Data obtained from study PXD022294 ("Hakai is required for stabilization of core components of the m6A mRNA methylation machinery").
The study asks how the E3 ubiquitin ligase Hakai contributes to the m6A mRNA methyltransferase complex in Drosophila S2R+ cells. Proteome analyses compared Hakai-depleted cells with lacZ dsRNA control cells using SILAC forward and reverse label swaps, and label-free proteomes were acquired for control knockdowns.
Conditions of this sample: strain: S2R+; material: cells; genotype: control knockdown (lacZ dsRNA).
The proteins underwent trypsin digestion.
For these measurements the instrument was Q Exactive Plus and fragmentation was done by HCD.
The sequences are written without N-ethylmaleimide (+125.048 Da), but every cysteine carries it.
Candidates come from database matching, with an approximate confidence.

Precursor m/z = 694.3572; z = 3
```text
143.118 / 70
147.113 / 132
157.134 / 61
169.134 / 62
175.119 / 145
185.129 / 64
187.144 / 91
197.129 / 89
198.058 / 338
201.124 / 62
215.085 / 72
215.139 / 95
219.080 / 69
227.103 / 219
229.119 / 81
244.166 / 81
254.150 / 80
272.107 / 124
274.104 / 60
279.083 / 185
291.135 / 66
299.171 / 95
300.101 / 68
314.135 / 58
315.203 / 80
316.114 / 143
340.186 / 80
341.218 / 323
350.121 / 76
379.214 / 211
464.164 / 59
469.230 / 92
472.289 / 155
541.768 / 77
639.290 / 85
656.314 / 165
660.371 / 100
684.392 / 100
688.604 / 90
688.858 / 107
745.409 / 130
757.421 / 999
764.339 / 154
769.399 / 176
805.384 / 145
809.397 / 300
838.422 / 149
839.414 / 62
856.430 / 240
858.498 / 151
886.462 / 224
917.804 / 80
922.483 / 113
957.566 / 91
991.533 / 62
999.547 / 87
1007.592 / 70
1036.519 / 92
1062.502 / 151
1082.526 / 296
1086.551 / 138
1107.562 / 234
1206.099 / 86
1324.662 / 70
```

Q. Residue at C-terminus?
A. Arginine [R].

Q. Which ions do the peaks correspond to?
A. 175.119 y1; 314.135 internal SPE; 340.186 internal PEI; 379.214 y7 2+; 469.230 internal PEIE; 472.289 y4; 541.768 b10 2+; 639.290 b6-NH3; 656.314 b6; 660.371 y6; 757.421 y7; 769.399 b7; 838.422 b8-H2O; 856.430 b8; 886.462 y8; 999.547 y9; 1082.526 b10; 1324.662 b12

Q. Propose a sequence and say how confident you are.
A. NSHGFLLSPEIEPSTPSLR (99%)

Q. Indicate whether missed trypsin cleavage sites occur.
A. The peptide contains none.

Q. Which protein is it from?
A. FI02066p (Pk92B-RC, B9EQQ2), residues 921 to 939 (shared; other genes: 2).

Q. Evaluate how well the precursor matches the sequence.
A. Using the theoretical m/z of 694.3602, one obtains an error of -4.4 ppm.